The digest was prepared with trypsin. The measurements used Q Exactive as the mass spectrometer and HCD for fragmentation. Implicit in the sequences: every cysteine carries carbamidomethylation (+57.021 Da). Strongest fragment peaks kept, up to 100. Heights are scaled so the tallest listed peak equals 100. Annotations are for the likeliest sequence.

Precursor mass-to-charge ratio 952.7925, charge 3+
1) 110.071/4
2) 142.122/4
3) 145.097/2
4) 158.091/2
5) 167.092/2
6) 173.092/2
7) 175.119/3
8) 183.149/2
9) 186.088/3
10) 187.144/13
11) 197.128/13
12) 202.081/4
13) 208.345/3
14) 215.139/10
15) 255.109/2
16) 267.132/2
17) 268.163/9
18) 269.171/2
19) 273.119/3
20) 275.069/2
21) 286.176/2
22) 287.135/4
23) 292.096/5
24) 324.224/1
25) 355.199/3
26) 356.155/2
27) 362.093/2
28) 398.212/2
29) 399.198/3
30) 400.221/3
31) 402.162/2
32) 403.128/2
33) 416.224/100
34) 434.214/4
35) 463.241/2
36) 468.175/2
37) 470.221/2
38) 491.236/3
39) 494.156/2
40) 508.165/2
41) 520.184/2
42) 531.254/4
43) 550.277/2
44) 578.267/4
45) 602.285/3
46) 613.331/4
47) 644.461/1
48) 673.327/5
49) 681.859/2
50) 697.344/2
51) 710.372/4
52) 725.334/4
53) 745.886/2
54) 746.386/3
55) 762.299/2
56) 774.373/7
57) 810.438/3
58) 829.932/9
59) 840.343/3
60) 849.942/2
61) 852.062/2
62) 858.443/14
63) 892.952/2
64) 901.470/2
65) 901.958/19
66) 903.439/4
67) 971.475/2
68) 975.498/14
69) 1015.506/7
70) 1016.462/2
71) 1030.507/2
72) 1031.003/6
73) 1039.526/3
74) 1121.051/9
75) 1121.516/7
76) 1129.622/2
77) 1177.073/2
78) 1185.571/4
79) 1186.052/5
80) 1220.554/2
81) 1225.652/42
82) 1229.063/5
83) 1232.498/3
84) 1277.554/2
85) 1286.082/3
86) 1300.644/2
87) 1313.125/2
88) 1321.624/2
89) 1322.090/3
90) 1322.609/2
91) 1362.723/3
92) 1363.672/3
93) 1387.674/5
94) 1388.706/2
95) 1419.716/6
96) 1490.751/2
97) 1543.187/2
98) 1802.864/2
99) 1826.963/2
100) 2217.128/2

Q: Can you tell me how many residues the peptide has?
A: Peptide length = 28 residues.

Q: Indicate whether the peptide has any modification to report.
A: Yep: dioxidation on M7.

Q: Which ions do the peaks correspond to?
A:
175.119	y1+
416.224	y4+
531.254	y5+
602.285	y6+
673.327	y7+
774.373	y8+
1015.506	y10+
1225.652	y12+
613.331	y12++
1362.723	y13+
681.859	y13++
1419.716	y14+
710.372	y14++
1490.751	y15+
745.886	y15++
829.932	y17++
858.443	y18++
901.958	y19++
975.498	y20++
1039.526	y21++
1121.051	y22++
1185.571	y23++
1229.063	y24++
1286.082	y25++
1321.624	y26++
215.139	b2+
286.176	b3+
400.221	b4+
1313.125	b26++
158.091	y1-NH3+
398.212	y4-H2O+
399.198	y4-NH3+
849.942	y18-NH3++
892.952	y19-H2O++
1030.507	y21-H2O++
1031.003	y21-NH3++
1220.554	y24-NH3++
197.128	b2-H2O+
268.163	b3-H2O+
470.221	b5-NH3+
762.299	b7-NH3+
1277.554	b12-H2O+
187.144	a2+
145.097	int. TA-CO
173.092	int. TA
186.088	int. AN
202.081	int. NS
255.109	int. ANS-H2O
273.119	int. ANS
287.135	int. TAN
292.096	int. M(diox)Q
402.162	int. ANSE
434.214	int. PAAGH
494.156	int. NSEM(diox)
110.071	imm. H
746.386	y15++ 13C

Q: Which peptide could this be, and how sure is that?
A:
1. ITANSEM(diox)QFSGPAAGHPLLQTAADPSGR	probable

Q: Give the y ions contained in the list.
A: y1, y4, y5, y6, y7, y8, y10, y12, y13, y14, y15, y17, y18, y19, y20, y21, y22, y23, y24, y25 and y26.

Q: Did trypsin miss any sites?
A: Zero missed sites.

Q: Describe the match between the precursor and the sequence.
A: The theoretical m/z is 952.7909, which gives an error of +1.7 ppm.

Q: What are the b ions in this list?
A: b2, b3, b4 and b26.